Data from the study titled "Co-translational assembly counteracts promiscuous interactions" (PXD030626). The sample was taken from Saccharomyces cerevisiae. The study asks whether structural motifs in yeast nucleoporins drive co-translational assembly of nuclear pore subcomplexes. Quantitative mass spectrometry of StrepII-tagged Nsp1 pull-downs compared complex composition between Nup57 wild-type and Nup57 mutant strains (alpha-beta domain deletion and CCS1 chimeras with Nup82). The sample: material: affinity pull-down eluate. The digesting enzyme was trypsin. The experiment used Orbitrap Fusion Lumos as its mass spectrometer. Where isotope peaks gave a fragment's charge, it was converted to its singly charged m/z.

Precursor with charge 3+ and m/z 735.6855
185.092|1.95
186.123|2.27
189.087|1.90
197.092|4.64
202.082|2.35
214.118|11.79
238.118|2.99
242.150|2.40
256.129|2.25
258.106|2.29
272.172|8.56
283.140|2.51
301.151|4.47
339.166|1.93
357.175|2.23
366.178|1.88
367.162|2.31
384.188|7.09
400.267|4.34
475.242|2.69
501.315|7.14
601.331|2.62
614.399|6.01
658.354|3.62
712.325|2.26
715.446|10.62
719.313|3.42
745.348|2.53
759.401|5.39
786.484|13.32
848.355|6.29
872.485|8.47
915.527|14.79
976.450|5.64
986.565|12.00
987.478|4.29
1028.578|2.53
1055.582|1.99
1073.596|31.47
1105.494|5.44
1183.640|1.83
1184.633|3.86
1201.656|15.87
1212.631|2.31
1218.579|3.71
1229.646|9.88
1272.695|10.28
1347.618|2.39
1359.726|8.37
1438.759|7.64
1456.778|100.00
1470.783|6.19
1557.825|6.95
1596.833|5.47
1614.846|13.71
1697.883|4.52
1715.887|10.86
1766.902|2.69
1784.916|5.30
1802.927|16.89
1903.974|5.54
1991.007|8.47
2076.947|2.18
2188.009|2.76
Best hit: KGESQTNIEIEKEEDWNR
Posterior probability: 0.90
Modified residues: none
Molecular formula: C92H145N27O36
Monoisotopic mass: 2204.0346 Da
Mass error: +0.1 ppm
Explained intensity: 10%
Bond coverage: 10 of 17
Protein's organism: Saccharomyces cerevisiae
Precursor neutral mass: 2204.035 Da
Residues the ladder does not order: E3-N7, E14-D15, W16-R18
Peaks accounted for: 186.123 b2 | 384.188 b4-H2O | 475.242 y3 | 719.313 y5 | 745.348 b7 | 848.355 y6 | 976.450 y7 | 987.478 b9 | 1105.494 y8 | 1218.579 y9 | 1347.618 y10 | 2076.947 y17